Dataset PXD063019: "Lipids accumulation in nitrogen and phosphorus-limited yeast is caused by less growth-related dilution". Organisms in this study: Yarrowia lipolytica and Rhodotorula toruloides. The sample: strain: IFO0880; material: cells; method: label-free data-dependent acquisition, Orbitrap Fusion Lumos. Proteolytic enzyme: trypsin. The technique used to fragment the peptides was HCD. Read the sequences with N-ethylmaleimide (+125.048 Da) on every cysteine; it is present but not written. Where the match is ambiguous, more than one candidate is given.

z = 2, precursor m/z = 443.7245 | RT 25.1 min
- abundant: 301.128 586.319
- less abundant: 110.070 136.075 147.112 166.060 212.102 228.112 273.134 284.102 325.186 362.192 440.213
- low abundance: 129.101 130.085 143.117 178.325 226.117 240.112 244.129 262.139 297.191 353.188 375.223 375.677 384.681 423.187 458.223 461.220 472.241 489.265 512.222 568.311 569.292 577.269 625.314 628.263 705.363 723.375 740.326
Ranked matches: {"YHPNIDK": 0.99}
Mods: none
Cleavage: one end was not made by the enzyme
Residues the ladder does not order: none
What each peak is: 147.112 is y(1), 262.139 is y(2), 375.223 is y(3), 489.265 is y(4), 586.319 is y(5), 723.375 is y(6), 362.192 is y(6)++, 301.128 is b(2), 512.222 is b(4), 625.314 is b(5), 740.326 is b(6), 129.101 is y(1)-H2O, 130.085 is y(1)-NH3, 244.129 is y(2)-H2O, 472.241 is y(4)-NH3, 568.311 is y(5)-H2O, 569.292 is y(5)-NH3, 705.363 is y(6)-H2O, 353.188 is y(6)-H2O++, 273.134 is a(2), 212.102 is internal PN, 325.186 is internal PNI, 440.213 is internal PNID, 110.070 is imm(H), 136.075 is imm(Y)